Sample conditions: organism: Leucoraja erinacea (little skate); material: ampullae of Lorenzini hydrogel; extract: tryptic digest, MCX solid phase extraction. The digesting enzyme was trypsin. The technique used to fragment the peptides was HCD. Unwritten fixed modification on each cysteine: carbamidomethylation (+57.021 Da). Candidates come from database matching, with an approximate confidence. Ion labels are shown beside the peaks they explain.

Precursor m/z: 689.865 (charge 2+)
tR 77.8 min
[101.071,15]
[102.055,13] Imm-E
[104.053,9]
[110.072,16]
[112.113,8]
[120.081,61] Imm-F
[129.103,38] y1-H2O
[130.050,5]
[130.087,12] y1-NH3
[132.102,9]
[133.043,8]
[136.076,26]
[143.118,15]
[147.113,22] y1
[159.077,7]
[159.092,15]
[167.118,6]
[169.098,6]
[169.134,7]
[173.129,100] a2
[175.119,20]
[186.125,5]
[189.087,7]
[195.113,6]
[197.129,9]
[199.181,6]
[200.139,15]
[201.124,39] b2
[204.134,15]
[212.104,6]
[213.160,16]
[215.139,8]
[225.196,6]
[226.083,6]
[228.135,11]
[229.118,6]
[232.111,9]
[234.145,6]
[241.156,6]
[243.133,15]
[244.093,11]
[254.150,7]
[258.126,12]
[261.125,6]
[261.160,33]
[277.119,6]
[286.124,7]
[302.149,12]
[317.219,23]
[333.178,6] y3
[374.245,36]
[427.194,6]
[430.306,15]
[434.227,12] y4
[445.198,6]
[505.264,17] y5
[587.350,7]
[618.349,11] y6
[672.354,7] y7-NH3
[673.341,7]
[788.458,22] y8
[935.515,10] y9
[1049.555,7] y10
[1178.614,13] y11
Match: TVENFVALATGEK
Assignment confidence: very high
Modified residues: none; Elemental formula: C61H99N15O21; Monoisotopic mass: 1377.7140 Da; Share of listed intensity explained: 43%; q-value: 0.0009; Protein match: Peptidyl-prolyl cis-trans isomerase C (PPIC, P45877); Residues: 66-78; Observed mass: 1377.715 Da